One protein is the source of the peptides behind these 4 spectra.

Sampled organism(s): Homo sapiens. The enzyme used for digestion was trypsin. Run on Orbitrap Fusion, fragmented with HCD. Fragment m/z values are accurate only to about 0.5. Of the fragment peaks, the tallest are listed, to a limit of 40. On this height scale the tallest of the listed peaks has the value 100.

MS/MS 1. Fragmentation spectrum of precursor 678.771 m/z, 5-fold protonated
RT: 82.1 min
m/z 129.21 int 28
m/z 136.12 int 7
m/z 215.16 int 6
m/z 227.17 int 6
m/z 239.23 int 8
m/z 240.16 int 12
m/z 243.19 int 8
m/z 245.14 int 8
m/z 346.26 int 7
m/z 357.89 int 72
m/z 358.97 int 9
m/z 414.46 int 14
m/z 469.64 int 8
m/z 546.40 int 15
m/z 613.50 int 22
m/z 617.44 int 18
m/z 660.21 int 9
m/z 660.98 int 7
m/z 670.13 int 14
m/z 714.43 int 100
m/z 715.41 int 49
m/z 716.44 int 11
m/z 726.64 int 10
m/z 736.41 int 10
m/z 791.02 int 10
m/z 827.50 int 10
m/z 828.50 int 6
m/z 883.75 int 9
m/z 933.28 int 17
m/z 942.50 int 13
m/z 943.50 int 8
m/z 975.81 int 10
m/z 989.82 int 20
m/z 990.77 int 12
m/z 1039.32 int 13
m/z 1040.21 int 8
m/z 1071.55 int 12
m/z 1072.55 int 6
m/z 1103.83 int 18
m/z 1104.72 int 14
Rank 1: KQPSLHYTAAQLLEKGVLVEIEDLPASHFR
Assignment confidence: 0.99
Explained peaks:
m/z 129.21 int 28 id b2++
m/z 136.12 int 7 id imm. Y
m/z 215.16 int 6 id ?
m/z 227.17 int 6 id ?
m/z 239.23 int 8 id b2-H2O
m/z 240.16 int 12 id b2-NH3
m/z 243.19 int 8 id ?
m/z 245.14 int 8 id ?
m/z 346.26 int 7 id b6++
m/z 357.89 int 72 id y6++
m/z 358.97 int 9 id ?
m/z 414.46 int 14 id y7++
m/z 469.64 int 8 id ?
m/z 546.40 int 15 id y4
m/z 613.50 int 22 id b11++
m/z 617.44 int 18 id y5
m/z 660.21 int 9 id b18+++
m/z 660.98 int 7 id ?
m/z 670.13 int 14 id b12++
m/z 714.43 int 100 id y6
m/z 715.41 int 49 id y6 isotope
m/z 716.44 int 11 id ?
m/z 726.64 int 10 id b13++
m/z 736.41 int 10 id b20+++
m/z 791.02 int 10 id b14++
m/z 827.50 int 10 id y7
m/z 828.50 int 6 id y7 isotope
m/z 883.75 int 9 id b16++
m/z 933.28 int 17 id b17++
m/z 942.50 int 13 id y8
m/z 943.50 int 8 id y8 isotope
m/z 975.81 int 10 id ?
m/z 989.82 int 20 id b18++
m/z 990.77 int 12 id ?
m/z 1039.32 int 13 id b19++
m/z 1040.21 int 8 id ?
m/z 1071.55 int 12 id y9
m/z 1072.55 int 6 id y9 isotope
m/z 1103.83 int 18 id b20++
m/z 1104.72 int 14 id ?

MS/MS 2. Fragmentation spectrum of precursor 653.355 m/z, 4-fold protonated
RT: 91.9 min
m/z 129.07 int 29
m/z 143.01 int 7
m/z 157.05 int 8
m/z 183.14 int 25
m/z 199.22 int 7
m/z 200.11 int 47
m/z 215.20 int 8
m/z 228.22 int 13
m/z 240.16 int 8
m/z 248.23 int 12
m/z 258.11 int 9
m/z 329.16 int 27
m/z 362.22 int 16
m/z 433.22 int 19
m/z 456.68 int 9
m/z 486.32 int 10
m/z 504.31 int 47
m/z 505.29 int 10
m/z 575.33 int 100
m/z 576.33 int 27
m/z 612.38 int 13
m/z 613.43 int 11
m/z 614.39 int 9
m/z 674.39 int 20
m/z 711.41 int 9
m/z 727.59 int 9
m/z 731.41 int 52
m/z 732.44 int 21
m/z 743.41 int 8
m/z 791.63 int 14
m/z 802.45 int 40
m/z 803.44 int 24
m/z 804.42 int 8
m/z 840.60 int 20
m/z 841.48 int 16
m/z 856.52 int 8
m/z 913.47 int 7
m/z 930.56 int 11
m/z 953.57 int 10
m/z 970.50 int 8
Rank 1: AQELGLVELLEKEEVQAGVAAANTK
Assignment confidence: 0.99
Explained peaks:
m/z 129.07 int 29 id y1-H2O
m/z 143.01 int 7 id ?
m/z 157.05 int 8 id ?
m/z 183.14 int 25 id b2-NH3
m/z 199.22 int 7 id ?
m/z 200.11 int 47 id b2
m/z 215.20 int 8 id ?
m/z 228.22 int 13 id ?
m/z 240.16 int 8 id ?
m/z 248.23 int 12 id y2
m/z 258.11 int 9 id ?
m/z 329.16 int 27 id b3
m/z 362.22 int 16 id y3
m/z 433.22 int 19 id y4
m/z 456.68 int 9 id ?
m/z 486.32 int 10 id y5-H2O
m/z 504.31 int 47 id y5
m/z 505.29 int 10 id y5 isotope
m/z 575.33 int 100 id y6
m/z 576.33 int 27 id y6 isotope
m/z 612.38 int 13 id b6
m/z 613.43 int 11 id ?
m/z 614.39 int 9 id ?
m/z 674.39 int 20 id y7
m/z 711.41 int 9 id b7
m/z 727.59 int 9 id ?
m/z 731.41 int 52 id y8
m/z 732.44 int 21 id y8 isotope
m/z 743.41 int 8 id ?
m/z 791.63 int 14 id b14++
m/z 802.45 int 40 id y9
m/z 803.44 int 24 id y9 isotope
m/z 804.42 int 8 id ?
m/z 840.60 int 20 id b8
m/z 841.48 int 16 id ?
m/z 856.52 int 8 id ?
m/z 913.47 int 7 id y10-NH3
m/z 930.56 int 11 id y10
m/z 953.57 int 10 id b9
m/z 970.50 int 8 id ?

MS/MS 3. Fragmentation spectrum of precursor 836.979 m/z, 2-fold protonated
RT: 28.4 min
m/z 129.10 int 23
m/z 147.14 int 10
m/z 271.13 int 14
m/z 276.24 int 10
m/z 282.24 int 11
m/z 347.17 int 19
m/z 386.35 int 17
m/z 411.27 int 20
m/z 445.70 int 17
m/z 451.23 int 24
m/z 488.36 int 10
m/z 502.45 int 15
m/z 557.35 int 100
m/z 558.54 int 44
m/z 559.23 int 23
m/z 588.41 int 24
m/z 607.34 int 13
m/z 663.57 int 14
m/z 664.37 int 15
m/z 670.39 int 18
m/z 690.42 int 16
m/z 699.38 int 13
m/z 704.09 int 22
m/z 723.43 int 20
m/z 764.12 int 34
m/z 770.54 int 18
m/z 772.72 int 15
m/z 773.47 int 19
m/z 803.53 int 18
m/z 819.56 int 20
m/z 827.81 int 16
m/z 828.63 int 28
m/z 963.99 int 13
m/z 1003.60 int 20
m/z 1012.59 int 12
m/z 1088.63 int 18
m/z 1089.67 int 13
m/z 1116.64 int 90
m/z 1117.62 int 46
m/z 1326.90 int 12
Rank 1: HRSLTAHSLLPLAEK
Assignment confidence: 0.99
Explained peaks:
m/z 129.10 int 23 id y1-H2O
m/z 147.14 int 10 id y1
m/z 271.13 int 14 id ?
m/z 276.24 int 10 id y2 or b2-H2O
m/z 282.24 int 11 id ?
m/z 347.17 int 19 id y3
m/z 386.35 int 17 id ?
m/z 411.27 int 20 id ?
m/z 445.70 int 17 id b8++
m/z 451.23 int 24 id ?
m/z 488.36 int 10 id ?
m/z 502.45 int 15 id b9++
m/z 557.35 int 100 id y5
m/z 558.54 int 44 id y5 isotope
m/z 559.23 int 23 id ?
m/z 588.41 int 24 id ?
m/z 607.34 int 13 id b11++
m/z 663.57 int 14 id ?
m/z 664.37 int 15 id ?
m/z 670.39 int 18 id y6
m/z 690.42 int 16 id y13++ or b13-H2O++
m/z 699.38 int 13 id b13++
m/z 704.09 int 22 id ?
m/z 723.43 int 20 id ?
m/z 764.12 int 34 id b14++
m/z 770.54 int 18 id ?
m/z 772.72 int 15 id ?
m/z 773.47 int 19 id ?
m/z 803.53 int 18 id b7
m/z 819.56 int 20 id ?
m/z 827.81 int 16 id prec-H2O++
m/z 828.63 int 28 id ?
m/z 963.99 int 13 id ?
m/z 1003.60 int 20 id b9
m/z 1012.59 int 12 id ?
m/z 1088.63 int 18 id a10
m/z 1089.67 int 13 id ?
m/z 1116.64 int 90 id b10
m/z 1117.62 int 46 id b10 isotope
m/z 1326.90 int 12 id b12

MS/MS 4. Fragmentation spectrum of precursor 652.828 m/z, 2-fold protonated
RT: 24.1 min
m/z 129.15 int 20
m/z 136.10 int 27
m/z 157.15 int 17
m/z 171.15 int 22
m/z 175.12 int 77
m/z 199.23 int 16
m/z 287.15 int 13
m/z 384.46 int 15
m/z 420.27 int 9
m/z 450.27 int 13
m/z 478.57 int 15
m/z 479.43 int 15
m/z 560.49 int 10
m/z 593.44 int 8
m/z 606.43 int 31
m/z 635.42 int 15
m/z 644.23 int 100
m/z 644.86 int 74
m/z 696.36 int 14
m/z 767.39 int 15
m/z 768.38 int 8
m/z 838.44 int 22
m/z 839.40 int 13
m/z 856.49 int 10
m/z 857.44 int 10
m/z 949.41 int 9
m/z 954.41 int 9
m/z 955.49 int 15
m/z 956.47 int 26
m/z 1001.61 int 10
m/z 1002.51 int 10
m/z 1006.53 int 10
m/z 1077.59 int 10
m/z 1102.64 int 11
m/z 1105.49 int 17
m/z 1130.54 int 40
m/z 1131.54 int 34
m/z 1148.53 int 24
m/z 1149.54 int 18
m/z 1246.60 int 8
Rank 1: RAAGPGWAAYER
Assignment confidence: 0.99
Explained peaks:
m/z 129.15 int 20 id a1
m/z 136.10 int 27 id imm. Y
m/z 157.15 int 17 id y1-H2O
m/z 171.15 int 22 id ?
m/z 175.12 int 77 id y1
m/z 199.23 int 16 id ?
m/z 287.15 int 13 id y2-NH3
m/z 384.46 int 15 id ?
m/z 420.27 int 9 id ?
m/z 450.27 int 13 id y3-NH3
m/z 478.57 int 15 id ?
m/z 479.43 int 15 id ?
m/z 560.49 int 10 id ?
m/z 593.44 int 8 id ?
m/z 606.43 int 31 id ?
m/z 635.42 int 15 id ?
m/z 644.23 int 100 id prec-H2O++
m/z 644.86 int 74 id ?
m/z 696.36 int 14 id b7
m/z 767.39 int 15 id b8
m/z 768.38 int 8 id b8 isotope
m/z 838.44 int 22 id b9
m/z 839.40 int 13 id b9 isotope
m/z 856.49 int 10 id ?
m/z 857.44 int 10 id ?
m/z 949.41 int 9 id y8
m/z 954.41 int 9 id ?
m/z 955.49 int 15 id ?
m/z 956.47 int 26 id ?
m/z 1001.61 int 10 id b10
m/z 1002.51 int 10 id ?
m/z 1006.53 int 10 id y9
m/z 1077.59 int 10 id y10
m/z 1102.64 int 11 id ?
m/z 1105.49 int 17 id ?
m/z 1130.54 int 40 id b11
m/z 1131.54 int 34 id b11 isotope
m/z 1148.53 int 24 id y11
m/z 1149.54 int 18 id y11 isotope
m/z 1246.60 int 8 id ?

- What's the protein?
  Ras GTPase-activating-like protein IQGAP3 (IQGAP3, Q86VI3).